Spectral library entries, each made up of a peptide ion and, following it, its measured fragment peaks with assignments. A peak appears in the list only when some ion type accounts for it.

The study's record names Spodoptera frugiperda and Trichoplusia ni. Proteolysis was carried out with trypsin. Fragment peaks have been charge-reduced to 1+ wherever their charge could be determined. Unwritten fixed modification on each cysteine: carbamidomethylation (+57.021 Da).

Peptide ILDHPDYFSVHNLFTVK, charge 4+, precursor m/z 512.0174
110.072;100.0 (imm. H)
120.081;68.4 (imm. F)
129.102;46.2 (y1-H2O)
130.086;39.4 (y1-NH3)
136.076;33.1 (imm. Y)
147.113;57.2 (y1)
173.128;7.3 (TV-CO internal)
185.092;7.0 (PD-CO internal)
199.181;25.2 (a2)
201.124;15.5 (TV internal)
213.087;23.6 (PD internal)
225.098;14.6 (DH-CO internal)
227.175;7.7 (b2)
228.134;4.8 (NL internal)
228.171;5.5 (y2-H2O)
229.118;6.3 (LD internal)
246.181;29.2 (y2)
249.124;9.6 (FT internal)
252.110;6.5 (HN internal)
253.093;41.9 (DH internal)
347.229;8.9 (y3)
366.178;26.6 (LDH internal)
376.150;17.0 (PDY internal)
494.301;5.7 (y4)
607.383;4.8 (y5)
721.427;16.2 (y6)
858.483;28.0 (y7)
1044.580;9.6 (y9)
1438.672;14.3 (b12)
1566.798;12.1 (y13)
1703.860;5.6 (y14)
Confidence: 99%

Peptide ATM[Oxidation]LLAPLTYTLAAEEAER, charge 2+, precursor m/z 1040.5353
175.119;7.9 (y1)
183.149;2.2 (PL-CO internal)
211.144;2.3 (PL internal)
227.175;1.6 (LL internal)
231.080;2.6 (TM[Oxidation]-H2O internal)
233.132;5.1 (M[Oxidation]L-CO internal)
249.090;5.6 (TM[Oxidation] internal)
261.127;9.9 (M[Oxidation]L internal)
294.181;2.4 (PLT-H2O internal)
302.117;10.1 (b3-H2O)
312.191;2.7 (PLT internal)
320.127;29.8 (b3)
344.163;3.4 (TM[Oxidation]L-H2O internal)
362.173;6.4 (TM[Oxidation]L internal)
374.210;7.4 (M[Oxidation]LL internal)
375.199;5.9 (y3)
405.217;6.4 (a4)
415.201;5.7 (b4-H2O)
433.211;20.9 (b4)
445.249;2.3 (M[Oxidation]LLA internal)
475.259;2.1 (TM[Oxidation]LL internal)
482.297;3.9 (b5-CH4SO)
504.245;11.7 (y4)
518.301;6.7 (a5)
528.285;6.7 (b5-H2O)
546.295;8.3 (b5)
553.336;6.2 (b6-CH4SO)
589.338;2.9 (a6)
599.321;6.1 (b6-H2O)
617.334;3.4 (b6)
633.284;1.9 (y5)
704.320;4.2 (y6)
775.358;5.9 (y7)
888.442;3.7 (y8)
989.489;5.8 (y9)
1152.552;7.5 (y10)
1253.600;8.7 (y11)
1366.683;3.3 (y12)
1445.720;5.1 (y13-H2O)
1463.737;100.0 (y13)
1517.740;1.9 (y14-NH3)
1534.774;36.6 (y14)
1647.856;8.6 (y15)
Confidence: 99%

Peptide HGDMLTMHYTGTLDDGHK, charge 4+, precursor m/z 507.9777
110.072;100.0 (imm. H)
129.102;45.3 (y1-H2O)
130.086;29.4 (y1-NH3)
136.076;27.7 (imm. Y)
147.113;36.9 (y1)
167.093;5.3 (a2)
195.088;14.0 (b2)
292.104;4.4 (b3-H2O)
301.132;5.1 (HY internal)
310.115;12.3 (b3)
334.152;22.1 (y6-NH3 2+)
341.196;12.8 (y3)
370.154;5.1 (TMH internal)
425.142;5.8 (DDGH internal)
441.155;9.6 (b4)
456.222;10.7 (y4)
462.194;25.8 (b8 2+)
553.235;4.8 (y5-H2O)
554.237;10.7 (b5)
571.246;30.6 (y5)
684.332;5.4 (y6)
768.314;11.1 (b7-H2O)
786.335;11.2 (b7)
787.351;5.3 (b14 2+)
1086.450;10.3 (b9)
1226.506;7.2 (b11-H2O)
1244.517;12.6 (b11)
1327.555;11.4 (b12-H2O)
Confidence: 99%